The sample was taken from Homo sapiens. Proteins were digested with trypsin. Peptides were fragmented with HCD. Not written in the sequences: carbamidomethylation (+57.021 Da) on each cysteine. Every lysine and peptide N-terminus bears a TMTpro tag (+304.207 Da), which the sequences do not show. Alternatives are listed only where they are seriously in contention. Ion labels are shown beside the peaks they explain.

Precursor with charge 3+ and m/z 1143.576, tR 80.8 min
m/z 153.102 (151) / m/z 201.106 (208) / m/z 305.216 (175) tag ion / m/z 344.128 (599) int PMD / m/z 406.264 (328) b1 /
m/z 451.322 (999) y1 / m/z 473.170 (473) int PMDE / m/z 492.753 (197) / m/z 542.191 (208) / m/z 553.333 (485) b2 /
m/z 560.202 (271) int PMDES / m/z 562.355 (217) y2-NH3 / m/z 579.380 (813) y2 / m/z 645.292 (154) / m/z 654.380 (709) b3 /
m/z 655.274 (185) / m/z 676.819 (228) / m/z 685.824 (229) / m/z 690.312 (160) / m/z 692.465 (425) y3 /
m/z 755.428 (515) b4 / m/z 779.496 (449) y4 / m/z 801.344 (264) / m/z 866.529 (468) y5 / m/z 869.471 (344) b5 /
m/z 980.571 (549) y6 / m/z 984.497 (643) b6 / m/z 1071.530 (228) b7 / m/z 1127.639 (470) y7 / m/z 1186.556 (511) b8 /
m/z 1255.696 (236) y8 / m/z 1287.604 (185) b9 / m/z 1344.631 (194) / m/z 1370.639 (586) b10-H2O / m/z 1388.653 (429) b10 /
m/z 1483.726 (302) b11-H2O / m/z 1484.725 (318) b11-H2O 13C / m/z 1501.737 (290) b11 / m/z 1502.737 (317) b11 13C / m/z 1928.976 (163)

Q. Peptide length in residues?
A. Residues: 25.

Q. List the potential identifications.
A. TFTTNDSDTTIPMDESLQFNSSLQK (prob. 99%)